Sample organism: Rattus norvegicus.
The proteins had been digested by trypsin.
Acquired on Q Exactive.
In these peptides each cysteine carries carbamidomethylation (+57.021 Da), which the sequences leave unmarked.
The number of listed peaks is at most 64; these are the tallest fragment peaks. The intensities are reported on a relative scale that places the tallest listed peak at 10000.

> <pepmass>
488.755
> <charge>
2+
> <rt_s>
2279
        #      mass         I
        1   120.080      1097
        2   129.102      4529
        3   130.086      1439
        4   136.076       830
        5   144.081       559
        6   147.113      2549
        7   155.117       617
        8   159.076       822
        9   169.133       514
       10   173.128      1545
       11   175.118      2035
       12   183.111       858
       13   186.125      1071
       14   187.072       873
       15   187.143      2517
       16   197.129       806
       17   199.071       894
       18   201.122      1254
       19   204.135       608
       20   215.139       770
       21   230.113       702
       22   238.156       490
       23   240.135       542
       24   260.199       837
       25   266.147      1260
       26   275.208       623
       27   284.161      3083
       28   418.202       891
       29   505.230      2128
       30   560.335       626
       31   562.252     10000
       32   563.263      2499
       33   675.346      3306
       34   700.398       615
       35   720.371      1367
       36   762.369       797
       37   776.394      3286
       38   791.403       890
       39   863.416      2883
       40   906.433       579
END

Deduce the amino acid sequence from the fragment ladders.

Precursor m/z 488.755 at 2+ works out to 975.495 Da neutral mass.

Starting from water plus a proton (19.018), the y series reads from the C-terminus:
y1 175.118: +156.100 = R
y? 418.202: +243.084 = a gap consistent with D + Q, or E + N, or G + W
y? 505.230: +87.028 = S
y? 562.252: +57.022 = G
y? 675.346: +113.094 = L/I
y? 776.394: +101.048 = T
y? 863.416: +87.022 = S
Delta (MH+ - last y): 113.09 = L/I

These steps get as far as LSTLGS<243.084>R, leaving the gaps open. I and L are not distinguished.

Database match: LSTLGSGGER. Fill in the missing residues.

GGE weighs 243.086, for the gap of 243.084.
Peptide mass: 975.499 Da (calculated).

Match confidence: firm, 99%
Assigned peaks: {"y1": 175.12, "y4": 418.20, "y5": 505.23, "y6": 562.25, "y7": 675.35, "y8": 776.39, "y9": 863.42, "b2": 201.12, "b2-18": 183.11, "b3-18": 284.16, "a2": 173.13, "int. GE-28": 159.08, "int. GE": 187.07, "int. TL-28": 187.14, "int. TL-18": 197.13, "int. TL": 215.14}